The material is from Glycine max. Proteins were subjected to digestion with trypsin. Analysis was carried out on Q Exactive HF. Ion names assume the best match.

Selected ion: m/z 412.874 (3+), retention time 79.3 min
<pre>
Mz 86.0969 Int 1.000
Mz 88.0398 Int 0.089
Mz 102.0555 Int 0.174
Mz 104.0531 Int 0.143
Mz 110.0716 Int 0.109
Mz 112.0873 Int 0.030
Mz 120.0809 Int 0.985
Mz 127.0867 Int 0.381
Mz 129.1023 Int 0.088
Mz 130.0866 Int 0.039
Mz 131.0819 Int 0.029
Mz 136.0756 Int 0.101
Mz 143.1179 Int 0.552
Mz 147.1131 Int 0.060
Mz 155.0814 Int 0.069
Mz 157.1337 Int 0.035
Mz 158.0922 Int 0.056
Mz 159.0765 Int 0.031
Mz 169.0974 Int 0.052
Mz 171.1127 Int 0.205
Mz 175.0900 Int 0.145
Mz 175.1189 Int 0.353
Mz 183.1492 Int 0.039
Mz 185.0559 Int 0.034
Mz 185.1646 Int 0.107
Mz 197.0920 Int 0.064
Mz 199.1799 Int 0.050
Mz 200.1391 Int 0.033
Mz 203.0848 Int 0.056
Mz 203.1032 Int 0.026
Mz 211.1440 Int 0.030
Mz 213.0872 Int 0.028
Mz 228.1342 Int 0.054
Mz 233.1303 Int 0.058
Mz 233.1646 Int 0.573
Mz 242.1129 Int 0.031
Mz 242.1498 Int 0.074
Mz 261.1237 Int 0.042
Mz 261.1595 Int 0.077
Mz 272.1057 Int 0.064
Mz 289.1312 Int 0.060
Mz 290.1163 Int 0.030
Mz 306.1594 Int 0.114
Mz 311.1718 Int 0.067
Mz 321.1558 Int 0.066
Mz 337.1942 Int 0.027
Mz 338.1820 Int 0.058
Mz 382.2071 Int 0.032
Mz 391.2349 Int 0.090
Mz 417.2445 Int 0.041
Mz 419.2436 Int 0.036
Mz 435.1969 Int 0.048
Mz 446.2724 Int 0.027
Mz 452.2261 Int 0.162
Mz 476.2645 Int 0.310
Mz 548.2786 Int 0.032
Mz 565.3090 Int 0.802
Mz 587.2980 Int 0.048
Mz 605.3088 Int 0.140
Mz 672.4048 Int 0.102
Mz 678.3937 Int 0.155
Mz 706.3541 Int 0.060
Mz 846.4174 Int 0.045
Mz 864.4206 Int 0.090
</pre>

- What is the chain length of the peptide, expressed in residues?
  12 amino acid residues.

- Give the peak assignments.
  175.1189: y1+ +R; 306.1594: y2+ +M; 419.2436: y3+ +L; 476.2645: y4+ +G; 605.3088: y5+ +E; 706.3541: y6+ +T; 864.4206: y8+ +SA; 171.1127: b2+ +AV; 242.1498: b3+ +A; 158.0922: y1-NH3+; 289.1312: y2-NH3+; 587.2980: y5-H2O+; 846.4174: y8-H2O+; 143.1179: a2+; 272.1057: internal AMS-H2O; 290.1163: internal AMS; 86.0969: imm(L/I); 102.0555: imm(E); 104.0531: imm(M); 112.0873: imm(R-NH3)

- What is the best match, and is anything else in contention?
  AVAMSATEGLMR [0.99]

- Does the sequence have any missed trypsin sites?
  Zero missed sites.